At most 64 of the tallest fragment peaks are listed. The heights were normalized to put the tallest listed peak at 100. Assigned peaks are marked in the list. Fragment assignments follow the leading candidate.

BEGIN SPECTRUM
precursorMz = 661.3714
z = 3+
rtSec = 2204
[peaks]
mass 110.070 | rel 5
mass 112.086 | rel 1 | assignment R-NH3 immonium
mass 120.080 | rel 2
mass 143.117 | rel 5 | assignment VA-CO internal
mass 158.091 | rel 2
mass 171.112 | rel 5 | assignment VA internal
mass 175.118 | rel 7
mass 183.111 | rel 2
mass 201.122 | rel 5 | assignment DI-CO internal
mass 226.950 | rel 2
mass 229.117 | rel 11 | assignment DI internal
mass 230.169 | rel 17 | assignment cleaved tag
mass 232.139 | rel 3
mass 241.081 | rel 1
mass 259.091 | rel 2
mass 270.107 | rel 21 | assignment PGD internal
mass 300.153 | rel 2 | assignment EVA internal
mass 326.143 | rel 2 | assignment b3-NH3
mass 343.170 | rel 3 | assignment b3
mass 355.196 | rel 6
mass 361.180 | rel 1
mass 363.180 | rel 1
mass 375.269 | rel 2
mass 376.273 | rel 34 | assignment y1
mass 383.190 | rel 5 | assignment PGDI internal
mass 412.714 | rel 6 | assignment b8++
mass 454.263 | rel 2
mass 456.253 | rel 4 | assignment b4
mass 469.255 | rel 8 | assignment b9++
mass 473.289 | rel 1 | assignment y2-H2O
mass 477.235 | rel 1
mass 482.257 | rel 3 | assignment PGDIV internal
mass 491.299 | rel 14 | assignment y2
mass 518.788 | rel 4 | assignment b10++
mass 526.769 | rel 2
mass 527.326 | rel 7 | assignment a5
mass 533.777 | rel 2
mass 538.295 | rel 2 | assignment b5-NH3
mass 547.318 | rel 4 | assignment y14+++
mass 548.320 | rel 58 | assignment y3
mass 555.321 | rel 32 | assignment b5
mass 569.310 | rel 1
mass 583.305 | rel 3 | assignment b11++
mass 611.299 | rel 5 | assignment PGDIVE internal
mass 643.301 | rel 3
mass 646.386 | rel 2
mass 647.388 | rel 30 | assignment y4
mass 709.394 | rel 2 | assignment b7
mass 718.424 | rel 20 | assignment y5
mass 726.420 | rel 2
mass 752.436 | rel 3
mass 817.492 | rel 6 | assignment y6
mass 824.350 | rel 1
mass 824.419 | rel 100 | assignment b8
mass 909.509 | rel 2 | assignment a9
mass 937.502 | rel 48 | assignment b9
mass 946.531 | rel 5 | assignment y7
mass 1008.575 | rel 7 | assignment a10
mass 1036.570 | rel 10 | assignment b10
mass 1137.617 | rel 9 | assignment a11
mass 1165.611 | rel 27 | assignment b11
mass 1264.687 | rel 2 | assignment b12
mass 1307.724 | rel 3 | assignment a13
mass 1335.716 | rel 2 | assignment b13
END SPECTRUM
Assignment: ARDIVPGDIVEVAVGDK(tmt) [confident]
Formula: C84[13C]4H149N22[15N]O28
Explained intensity: 91%
Precursor neutral mass: 1981.092 Da

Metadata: They suggest casein labelled with tandem mass tags (TMT) and measured in four runs, possibly as a method or standard test. Digestion was done with trypsin. Peptides were fragmented with HCD.